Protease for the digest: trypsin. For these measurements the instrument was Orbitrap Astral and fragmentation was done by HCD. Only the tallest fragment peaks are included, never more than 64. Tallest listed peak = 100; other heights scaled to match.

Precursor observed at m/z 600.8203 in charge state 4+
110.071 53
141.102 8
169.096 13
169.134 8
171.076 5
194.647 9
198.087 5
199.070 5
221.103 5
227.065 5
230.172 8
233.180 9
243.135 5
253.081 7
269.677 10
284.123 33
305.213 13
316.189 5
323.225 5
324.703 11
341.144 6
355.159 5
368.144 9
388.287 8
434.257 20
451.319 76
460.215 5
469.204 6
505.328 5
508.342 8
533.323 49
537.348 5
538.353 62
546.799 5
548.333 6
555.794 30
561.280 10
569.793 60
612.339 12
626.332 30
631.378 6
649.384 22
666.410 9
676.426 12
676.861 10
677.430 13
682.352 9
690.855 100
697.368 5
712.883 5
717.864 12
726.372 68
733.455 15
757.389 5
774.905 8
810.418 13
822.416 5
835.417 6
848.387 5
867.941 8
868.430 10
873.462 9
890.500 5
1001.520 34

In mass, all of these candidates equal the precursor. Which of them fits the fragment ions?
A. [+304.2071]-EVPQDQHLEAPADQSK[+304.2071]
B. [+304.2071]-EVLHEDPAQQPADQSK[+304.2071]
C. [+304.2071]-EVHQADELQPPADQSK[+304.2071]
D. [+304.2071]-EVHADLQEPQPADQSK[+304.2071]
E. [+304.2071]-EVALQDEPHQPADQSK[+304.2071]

Choice A ([+304.2071]-EVPQDQHLEAPADQSK[+304.2071]).

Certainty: 99%
Matched peaks:
m/z 690.855: b9++
m/z 451.319: y1
m/z 726.372: b10++
m/z 538.353: y2
m/z 569.793: b7++
m/z 110.071: imm(H)
m/z 533.323: b2
m/z 1001.520: b6
m/z 284.123: internal PAD
m/z 626.332: b8++
m/z 649.384: y3-NH3
m/z 434.257: b1
m/z 305.213: intact tag
m/z 810.418: b12++
m/z 169.096: internal AP
m/z 717.864: b10-NH3++
m/z 324.703: y3-H2O++
m/z 269.677: y2++
m/z 561.280: b7-NH3++
m/z 682.352: b9-NH3++
m/z 666.410: y3
m/z 873.462: b5
m/z 141.102: internal AP-CO
m/z 774.905: b11++
m/z 867.941: b13++
m/z 341.144: internal PQD
m/z 469.204: internal PQDQ
m/z 355.159: internal APAD
m/z 505.328: a2
m/z 243.135: internal LE